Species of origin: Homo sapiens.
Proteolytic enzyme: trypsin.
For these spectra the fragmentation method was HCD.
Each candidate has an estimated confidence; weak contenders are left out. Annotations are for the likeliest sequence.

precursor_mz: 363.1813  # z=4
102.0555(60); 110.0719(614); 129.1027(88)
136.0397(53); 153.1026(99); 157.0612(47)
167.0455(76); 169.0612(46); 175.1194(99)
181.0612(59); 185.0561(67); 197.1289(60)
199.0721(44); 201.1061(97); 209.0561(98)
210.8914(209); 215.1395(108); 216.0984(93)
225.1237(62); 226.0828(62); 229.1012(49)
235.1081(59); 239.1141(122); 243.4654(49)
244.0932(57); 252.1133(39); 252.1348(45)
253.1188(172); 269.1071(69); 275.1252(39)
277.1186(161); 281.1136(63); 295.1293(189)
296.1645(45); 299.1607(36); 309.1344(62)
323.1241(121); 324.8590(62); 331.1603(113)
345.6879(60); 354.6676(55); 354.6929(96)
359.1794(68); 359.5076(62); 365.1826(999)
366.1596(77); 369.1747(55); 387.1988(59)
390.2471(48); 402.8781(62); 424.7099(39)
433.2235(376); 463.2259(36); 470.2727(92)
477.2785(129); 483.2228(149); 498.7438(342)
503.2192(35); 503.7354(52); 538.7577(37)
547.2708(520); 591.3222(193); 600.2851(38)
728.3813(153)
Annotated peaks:
y3: 390.2471
y4: 477.2785
y5: 591.3222
y5^2+: 296.1645
y6: 728.3813
y6^3+: 243.4654
y7^2+: 433.2235
y8^2+: 498.7438
y9^2+: 547.2708
y9^3+: 365.1826
y10^3+: 402.8781
b2: 244.0932
y1-H2O: 129.1027
y7-NH3^2+: 424.7099
y9-NH3^2+: 538.7577
b2-H2O: 226.0828
a2: 216.0984
internal PM-CO: 201.1061
internal PM: 229.1012
internal MH: 269.1071
internal HH: 275.1252
internal PMH: 366.1596
internal PMHH: 503.2192
imm. E: 102.0555
imm. H: 110.0719
Leading candidate: NELPMHHNSSRK
Conf.: 0.99
Alternative assignments: -
Modified residues: none | Monoisotopic mass: 1448.6943 Da | Matched intensity: 58% | Source protein: Centromere protein C (CENPC, Q03188) | Organism: Homo sapiens | Neutral mass: 1448.696 Da | Residues the ladder does not order: N1-E2, S10-K12